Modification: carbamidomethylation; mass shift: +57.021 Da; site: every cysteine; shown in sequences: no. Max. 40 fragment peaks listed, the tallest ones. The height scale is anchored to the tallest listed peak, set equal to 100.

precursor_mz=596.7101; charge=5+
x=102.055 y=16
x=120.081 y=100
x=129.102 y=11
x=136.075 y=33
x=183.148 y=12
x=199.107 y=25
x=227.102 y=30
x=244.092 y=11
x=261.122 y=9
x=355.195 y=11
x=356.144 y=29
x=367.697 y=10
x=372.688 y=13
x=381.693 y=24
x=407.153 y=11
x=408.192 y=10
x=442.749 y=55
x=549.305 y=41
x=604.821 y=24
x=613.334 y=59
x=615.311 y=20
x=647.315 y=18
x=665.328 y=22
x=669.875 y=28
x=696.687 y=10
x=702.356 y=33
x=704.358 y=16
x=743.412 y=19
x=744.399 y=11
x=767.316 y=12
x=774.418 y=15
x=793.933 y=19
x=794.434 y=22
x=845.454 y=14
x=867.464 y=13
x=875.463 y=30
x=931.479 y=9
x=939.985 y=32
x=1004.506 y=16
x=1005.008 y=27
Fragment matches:
102.06: a(1)
120.08: Imm-F
136.08: Imm-Y
199.11: int(PE-CO)
227.10: int(PE)
261.12: int(PY)
355.20: b(3)
356.14: int(PEE)
372.69: b(6)-H2O 2+
381.69: b(6) 2+
408.19: int(PYF)
442.75: y(7) 2+
549.31: y(9) 2+
604.82: y(10)-NH3 2+
613.33: y(10) 2+
647.32: b(5)-H2O
665.33: b(5)
669.88: y(11) 2+
702.36: y(17) 3+
743.41: y(12) 2+
793.93: y(13) 2+
794.43: y(13) 2+ isotope
867.46: y(7)-NH3
875.46: b(7)
931.48: y(15)-NH3 2+
939.99: y(15) 2+
1004.51: y(16) 2+
1005.01: y(16) 2+ isotope
Sequences that fit:
  EKPYFPIPEEYTFIQNVPLEDRVR 99%
Modifications: none
Elemental formula: C139H207N33O40
Calculated mass: 2978.5178 Da
Matched intensity: 83%
Bond coverage: 12 of 23
Source protein: Heterogeneous nuclear ribonucleoprotein U (HNRNPU, Q00839)
Residues: 463-486
Observed mass: 2978.514 Da
Order not fixed by the main ion series: E1-P3, Y4-F5, E10-Y11, N16-V17, P18-R24

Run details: The sample originates from Homo sapiens. Recorded for this sample: extract: whole proteome; method: triplex SILAC (light/medium/heavy), basic reversed-phase fractionation, Q Exactive; silac mix: light lenalidomide 1 uM, medium lenalidomide 10 uM, heavy DMSO; fraction: 15. Proteolysis was carried out with trypsin. How were the ions fragmented? By HCD.